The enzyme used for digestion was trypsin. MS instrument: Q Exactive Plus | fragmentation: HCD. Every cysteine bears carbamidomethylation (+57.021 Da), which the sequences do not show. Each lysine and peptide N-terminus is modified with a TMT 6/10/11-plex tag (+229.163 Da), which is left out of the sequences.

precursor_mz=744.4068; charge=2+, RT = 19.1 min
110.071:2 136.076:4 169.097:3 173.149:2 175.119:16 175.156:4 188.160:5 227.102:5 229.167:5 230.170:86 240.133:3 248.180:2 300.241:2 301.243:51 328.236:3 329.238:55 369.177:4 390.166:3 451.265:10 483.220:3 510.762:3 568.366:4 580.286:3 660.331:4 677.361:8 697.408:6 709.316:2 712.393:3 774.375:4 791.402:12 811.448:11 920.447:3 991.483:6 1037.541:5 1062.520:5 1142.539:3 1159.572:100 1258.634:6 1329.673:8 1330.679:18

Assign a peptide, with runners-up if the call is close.
VPAAENPEYLR
Match probability: 0.99

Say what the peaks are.
y10 (1159.572); intact tag (230.170); b1 (329.238); a1 (301.243); y1 (175.119); y6 (791.402); b6 (811.448); y3 (451.265); y5 (677.361); b5 (697.408); y8 (991.483); b8 (1037.541); int. PE (227.102); y9 (1062.520); y5-NH3 (660.331); Imm-Y (136.076); y6-NH3 (774.375); int. PAAE (369.177); b4 (568.366); y10++ (580.286); int. PEY (390.166); y7 (920.447); y10-NH3 (1142.539); int. PA (169.097); int. PAAEN (483.220); int. PAA (240.133)